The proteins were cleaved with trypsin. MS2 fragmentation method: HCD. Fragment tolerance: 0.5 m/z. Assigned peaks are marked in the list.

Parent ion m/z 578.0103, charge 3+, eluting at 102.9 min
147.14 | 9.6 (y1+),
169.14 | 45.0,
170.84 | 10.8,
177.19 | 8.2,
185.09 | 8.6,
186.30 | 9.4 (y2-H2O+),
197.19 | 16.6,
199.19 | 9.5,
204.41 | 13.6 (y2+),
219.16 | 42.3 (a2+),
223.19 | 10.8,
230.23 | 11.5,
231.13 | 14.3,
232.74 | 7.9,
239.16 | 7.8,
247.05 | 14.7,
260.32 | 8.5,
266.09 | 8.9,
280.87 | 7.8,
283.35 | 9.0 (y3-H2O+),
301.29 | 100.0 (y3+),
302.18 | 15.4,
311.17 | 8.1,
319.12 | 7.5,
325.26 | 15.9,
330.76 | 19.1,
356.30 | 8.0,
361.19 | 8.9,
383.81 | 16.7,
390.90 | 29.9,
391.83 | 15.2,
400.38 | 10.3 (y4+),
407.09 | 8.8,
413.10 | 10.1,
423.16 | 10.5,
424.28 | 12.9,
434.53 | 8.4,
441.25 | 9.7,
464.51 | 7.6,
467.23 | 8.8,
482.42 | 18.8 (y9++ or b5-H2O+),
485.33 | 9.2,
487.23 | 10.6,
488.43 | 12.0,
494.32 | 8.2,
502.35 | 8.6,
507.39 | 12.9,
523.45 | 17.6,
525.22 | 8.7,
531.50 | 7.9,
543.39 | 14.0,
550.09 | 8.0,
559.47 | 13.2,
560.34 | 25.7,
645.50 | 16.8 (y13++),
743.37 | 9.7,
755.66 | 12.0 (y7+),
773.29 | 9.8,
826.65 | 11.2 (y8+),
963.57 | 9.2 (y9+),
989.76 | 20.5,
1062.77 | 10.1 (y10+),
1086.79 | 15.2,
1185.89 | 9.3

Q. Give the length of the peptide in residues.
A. A total of 17 residues.

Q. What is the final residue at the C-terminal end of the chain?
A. It is lysine (K).

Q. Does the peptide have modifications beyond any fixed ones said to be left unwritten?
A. No, nothing to report.

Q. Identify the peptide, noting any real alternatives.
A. FVPVGAVVHALELVPGK
Confidence: very high, 99%
Also possible: -

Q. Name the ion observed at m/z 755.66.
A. You are looking at y7+ at m/z 755.66, which corresponds to the last 7 residues (LELVPGK), charge 1+.

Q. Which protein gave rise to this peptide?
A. Large ribosomal subunit protein uL2 (rplB, Q9RXJ9), residues 135 to 151.

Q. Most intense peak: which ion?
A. The identity of the m/z 301.29 peak is y3+: the last 3 residues (PGK), charge 1+.